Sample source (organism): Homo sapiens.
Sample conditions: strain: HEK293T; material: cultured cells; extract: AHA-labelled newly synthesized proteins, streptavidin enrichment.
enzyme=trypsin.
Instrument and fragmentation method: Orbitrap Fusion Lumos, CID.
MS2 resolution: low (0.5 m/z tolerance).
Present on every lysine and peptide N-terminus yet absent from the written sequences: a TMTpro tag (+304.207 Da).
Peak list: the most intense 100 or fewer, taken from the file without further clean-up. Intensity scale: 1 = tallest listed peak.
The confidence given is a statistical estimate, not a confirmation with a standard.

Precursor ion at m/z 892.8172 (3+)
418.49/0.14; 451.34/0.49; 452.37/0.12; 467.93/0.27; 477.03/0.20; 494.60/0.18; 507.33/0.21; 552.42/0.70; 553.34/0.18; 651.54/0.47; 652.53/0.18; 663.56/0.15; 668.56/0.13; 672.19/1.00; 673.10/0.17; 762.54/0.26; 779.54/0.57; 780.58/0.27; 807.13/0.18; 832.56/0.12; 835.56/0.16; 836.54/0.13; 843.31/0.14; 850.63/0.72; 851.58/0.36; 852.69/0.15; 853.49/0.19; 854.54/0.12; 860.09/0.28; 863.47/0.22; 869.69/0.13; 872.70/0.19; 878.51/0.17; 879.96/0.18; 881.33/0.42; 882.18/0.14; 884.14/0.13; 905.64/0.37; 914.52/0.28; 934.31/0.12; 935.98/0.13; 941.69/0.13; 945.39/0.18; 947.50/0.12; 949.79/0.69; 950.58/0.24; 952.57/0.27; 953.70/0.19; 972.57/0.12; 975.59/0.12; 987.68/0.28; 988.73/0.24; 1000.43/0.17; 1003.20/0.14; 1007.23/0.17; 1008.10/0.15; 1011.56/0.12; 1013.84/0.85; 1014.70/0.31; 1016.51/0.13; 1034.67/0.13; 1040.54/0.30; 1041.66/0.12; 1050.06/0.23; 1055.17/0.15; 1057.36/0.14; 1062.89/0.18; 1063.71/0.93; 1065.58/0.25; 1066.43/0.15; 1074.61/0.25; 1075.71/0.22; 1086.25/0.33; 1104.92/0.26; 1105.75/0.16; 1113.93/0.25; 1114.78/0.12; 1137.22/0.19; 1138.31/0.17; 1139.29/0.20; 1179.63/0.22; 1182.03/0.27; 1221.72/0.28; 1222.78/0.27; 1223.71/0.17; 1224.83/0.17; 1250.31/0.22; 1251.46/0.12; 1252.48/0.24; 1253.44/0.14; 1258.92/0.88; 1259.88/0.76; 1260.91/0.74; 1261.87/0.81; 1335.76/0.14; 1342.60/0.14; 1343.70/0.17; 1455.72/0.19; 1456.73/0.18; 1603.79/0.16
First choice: SDMNTVLNYIFSHAQVTK
Confidence: confident
Alternative assignments: nothing close
Chemical formula: C107[13C]14H192N26[15N]4O35S
Calculated monoisotopic mass: 2675.4238 Da
Precursor mass error: +2.2 ppm
Matched intensity: 38%
Backbone bonds with an ion: 14 of 17
From protein: Acetyl-CoA carboxylase 1 (ACACA, Q13085)
Residues: 1019-1036
Measured neutral mass: 2675.430 Da
Order taken from the database: S1-D2, M3-T5
Ion assignments:
  451.34 y1+
  452.37 y1+ isotope
  507.33 b2+
  552.42 y2+
  553.34 y2+ isotope
  651.54 y3+
  652.53 y3+ isotope
  672.19 b9++
  762.54 y4-NH3+ or y17+++
  779.54 y4+
  780.58 y4+ isotope
  832.56 y5-H2O+
  850.63 y5+
  851.58 y5+ isotope
  853.49 b5+
  854.54 b5+ isotope
  949.79 b14++
  952.57 b6+
  953.70 b6+ isotope
  987.68 y6+
  1013.84 b15++
  1065.58 b7+
  1066.43 b7+ isotope
  1074.61 y7+
  1179.63 b8+
  1221.72 y8+
  1222.78 y8+ isotope
  1455.72 b10+
  1456.73 b10+ isotope